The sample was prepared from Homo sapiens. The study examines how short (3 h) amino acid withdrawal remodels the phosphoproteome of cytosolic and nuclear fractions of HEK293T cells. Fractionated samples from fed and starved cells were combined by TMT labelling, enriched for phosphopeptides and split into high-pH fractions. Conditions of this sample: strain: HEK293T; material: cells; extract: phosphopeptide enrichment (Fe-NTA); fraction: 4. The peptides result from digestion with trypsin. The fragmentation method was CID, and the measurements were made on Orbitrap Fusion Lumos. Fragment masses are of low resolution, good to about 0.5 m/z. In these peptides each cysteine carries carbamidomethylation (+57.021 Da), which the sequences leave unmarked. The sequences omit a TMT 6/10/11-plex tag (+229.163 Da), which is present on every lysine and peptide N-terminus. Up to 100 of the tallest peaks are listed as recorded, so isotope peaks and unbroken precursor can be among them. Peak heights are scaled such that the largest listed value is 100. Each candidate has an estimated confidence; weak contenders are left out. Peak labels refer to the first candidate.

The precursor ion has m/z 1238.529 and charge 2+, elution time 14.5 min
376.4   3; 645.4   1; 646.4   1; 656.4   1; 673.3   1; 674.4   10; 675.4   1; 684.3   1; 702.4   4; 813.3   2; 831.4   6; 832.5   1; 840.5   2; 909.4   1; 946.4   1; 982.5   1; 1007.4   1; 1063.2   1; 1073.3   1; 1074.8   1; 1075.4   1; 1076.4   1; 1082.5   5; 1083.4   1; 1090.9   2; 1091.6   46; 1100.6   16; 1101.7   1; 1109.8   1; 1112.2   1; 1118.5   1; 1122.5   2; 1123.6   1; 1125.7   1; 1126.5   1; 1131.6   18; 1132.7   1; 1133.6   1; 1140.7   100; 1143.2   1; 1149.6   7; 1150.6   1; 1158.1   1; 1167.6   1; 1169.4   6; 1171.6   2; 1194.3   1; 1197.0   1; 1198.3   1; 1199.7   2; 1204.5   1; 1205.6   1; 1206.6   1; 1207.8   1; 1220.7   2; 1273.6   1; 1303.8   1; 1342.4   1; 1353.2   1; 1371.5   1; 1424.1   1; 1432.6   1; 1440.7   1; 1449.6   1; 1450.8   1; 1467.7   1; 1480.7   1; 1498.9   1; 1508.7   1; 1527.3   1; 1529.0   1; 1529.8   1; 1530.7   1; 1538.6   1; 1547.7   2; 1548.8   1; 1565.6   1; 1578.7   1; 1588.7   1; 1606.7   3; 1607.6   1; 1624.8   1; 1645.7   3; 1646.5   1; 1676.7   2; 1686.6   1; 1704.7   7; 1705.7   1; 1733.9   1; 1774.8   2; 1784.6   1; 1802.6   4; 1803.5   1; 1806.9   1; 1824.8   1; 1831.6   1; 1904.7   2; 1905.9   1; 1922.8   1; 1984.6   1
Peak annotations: 376.4 (y1 +K); 702.4 (y5); 831.4 (y6 +E); 1802.6 (y13); 674.4 (b2 +SK); 1645.7 (b9); 813.3 (y6-H2O); 1704.7 (y13-H3PO4); 840.5 (b4-H3PO4); 1432.6 (b8-H3PO4); 1676.7 (b10-H3PO4); 675.4 (b2 M+1); 832.5 (y6 M+1); 1705.7 (y13-H3PO4 M+1); 1803.5 (y13 M+1)
Suggested sequence: SKPS[Phospho]S[Phospho]S[Phospho]EEDEGPGDK (0.90)
Chemical formula: C85[13C]12H160N20[15N]3O45P3; Calculated monoisotopic mass: 2475.0465 Da; Intensity explained: 15%; Bonds covered: 4 of 14; Protein: DNA repair protein complementing XP-C cells (XPC, Q01831); Position in protein: 394-408; Neutral mass: 2475.043 Da